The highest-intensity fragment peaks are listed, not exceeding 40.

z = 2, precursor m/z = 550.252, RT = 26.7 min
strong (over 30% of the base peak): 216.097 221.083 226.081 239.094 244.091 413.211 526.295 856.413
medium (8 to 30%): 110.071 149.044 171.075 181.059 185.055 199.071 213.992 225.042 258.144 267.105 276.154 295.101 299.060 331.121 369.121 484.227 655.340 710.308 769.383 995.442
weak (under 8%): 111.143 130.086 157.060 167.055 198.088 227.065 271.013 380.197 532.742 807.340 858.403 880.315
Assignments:
856.413: y7+
226.081: b2-H2O+
244.091: b2+
216.097: a2+
413.211: y3+
526.295: y4+
769.383: y6+
267.105: HE internal
484.227: y8-H2O++
258.144: y2-H2O+
276.154: y2+
655.340: y5+
110.071: imm H
331.121: b3+
227.065: b2-NH3+
130.086: y1-NH3+
Peptide call: NESNELHEK
Posterior probability: 99%
Other possibilities: nothing close
Chemical formula: C44H70N14O19
Backbone bonds with an ion: 6 of 8
Order taken from the database: N1-E2, E8-K9

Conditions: Material from Homo sapiens was analysed. Fragmentation was carried out by HCD.